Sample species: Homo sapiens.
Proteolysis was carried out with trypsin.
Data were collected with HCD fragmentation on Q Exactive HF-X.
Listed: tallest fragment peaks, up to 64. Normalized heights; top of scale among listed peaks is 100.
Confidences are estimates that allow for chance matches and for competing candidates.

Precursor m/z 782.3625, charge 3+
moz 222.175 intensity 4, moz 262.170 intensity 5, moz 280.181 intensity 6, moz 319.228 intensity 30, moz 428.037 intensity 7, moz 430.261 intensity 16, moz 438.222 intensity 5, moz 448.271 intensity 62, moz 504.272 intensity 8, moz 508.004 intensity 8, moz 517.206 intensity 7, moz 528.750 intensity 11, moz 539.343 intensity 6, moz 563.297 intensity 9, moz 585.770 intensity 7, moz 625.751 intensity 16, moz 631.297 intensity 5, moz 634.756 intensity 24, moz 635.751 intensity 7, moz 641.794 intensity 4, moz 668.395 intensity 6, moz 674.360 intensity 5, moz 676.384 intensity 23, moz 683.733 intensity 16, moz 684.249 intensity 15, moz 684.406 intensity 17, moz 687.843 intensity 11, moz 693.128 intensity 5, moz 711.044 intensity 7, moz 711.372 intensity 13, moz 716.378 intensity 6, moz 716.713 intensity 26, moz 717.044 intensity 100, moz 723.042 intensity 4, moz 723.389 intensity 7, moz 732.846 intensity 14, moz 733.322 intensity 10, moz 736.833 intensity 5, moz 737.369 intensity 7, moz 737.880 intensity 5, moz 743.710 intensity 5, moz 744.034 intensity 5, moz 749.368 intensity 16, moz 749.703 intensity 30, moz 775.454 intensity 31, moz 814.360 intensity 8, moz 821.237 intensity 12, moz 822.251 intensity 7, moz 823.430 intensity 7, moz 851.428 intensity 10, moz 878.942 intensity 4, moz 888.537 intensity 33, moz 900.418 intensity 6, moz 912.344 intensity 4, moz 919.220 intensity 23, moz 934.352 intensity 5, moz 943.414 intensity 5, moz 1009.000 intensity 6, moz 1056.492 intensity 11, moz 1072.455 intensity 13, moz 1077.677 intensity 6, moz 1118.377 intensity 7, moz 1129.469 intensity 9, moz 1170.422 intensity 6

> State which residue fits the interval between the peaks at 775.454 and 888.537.
For a gap of 113.083, the match is leucine or isoleucine (L/I), with residue mass 113.084.

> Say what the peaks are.
y(2) (222.175), y(3) (319.228), y(4) (448.271), y(5) (563.297), y(6) (676.384), y(7) (775.454), y(8) (888.537), y(10) (1077.677), y(10)++ (539.343), b(5) (504.272), y(4)-H2O (430.261), b(9)-H3PO4 (912.344), b(11)-H3PO4 (1170.422), b(14)-H3PO4++ (736.833), b(17)-H3PO4++ (900.418), precursor-H3PO4+++ (749.703)

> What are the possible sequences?
K(+4.03)GNAEGS(+79.97)S(+79.97)DEEGK(+4.03)LVIDEPAK(+4.03)
Conf.: 0.99